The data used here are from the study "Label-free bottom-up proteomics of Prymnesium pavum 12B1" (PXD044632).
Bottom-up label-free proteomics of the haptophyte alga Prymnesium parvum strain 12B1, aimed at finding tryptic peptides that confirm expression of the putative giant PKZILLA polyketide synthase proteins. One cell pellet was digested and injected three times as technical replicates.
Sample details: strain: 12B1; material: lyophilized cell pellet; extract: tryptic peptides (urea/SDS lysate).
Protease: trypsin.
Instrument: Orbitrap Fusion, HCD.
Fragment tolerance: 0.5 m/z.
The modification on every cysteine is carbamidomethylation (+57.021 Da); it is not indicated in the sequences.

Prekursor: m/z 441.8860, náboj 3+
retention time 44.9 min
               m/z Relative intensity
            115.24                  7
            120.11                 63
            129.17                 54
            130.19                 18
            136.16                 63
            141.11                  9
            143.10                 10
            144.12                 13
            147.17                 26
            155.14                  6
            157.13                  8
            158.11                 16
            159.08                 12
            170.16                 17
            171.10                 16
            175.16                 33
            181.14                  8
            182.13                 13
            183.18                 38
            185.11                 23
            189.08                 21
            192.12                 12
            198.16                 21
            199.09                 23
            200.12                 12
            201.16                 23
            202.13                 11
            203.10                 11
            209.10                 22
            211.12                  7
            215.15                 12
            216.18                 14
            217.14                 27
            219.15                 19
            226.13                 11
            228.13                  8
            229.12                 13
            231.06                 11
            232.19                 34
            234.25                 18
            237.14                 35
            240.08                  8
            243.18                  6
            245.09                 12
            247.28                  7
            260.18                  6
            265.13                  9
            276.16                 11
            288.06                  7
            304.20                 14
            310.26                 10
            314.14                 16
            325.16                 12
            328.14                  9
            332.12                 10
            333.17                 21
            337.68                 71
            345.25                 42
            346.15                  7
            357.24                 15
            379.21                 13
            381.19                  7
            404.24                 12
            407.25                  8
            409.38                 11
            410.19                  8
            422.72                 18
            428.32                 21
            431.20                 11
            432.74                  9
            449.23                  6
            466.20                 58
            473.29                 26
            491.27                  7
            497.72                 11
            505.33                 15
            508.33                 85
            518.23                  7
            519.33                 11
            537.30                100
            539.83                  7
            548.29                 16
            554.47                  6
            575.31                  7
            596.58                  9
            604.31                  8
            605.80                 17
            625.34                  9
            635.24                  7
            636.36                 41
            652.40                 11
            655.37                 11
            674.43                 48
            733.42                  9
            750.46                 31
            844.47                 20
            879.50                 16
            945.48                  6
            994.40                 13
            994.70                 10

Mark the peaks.
y1	175.16
y4	466.20
y6	674.43
y6²⁺	337.68
y8	844.47
y8²⁺	422.72
y11²⁺	605.80
b3	216.18
b12²⁺	575.31
y1-H2O	157.13
y1-NH3	158.11
y2-H2O	304.20
y4-NH3	449.23
b3-H2O	198.16
y3 or b4	379.21
y9²⁺ or b10²⁺	473.29
y5 or b6	537.30
imm. F	120.11
imm. Y	136.16

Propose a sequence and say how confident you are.
GGTYTGIHASGFR [0.90]

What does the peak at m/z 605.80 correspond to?
That's y11²⁺ at m/z 605.80, in other words the last 11 residues (TYTGIHASGFR), charge 2+.

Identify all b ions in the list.
b3 and b12.

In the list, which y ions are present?
y1, y4, y6, y8 and y11.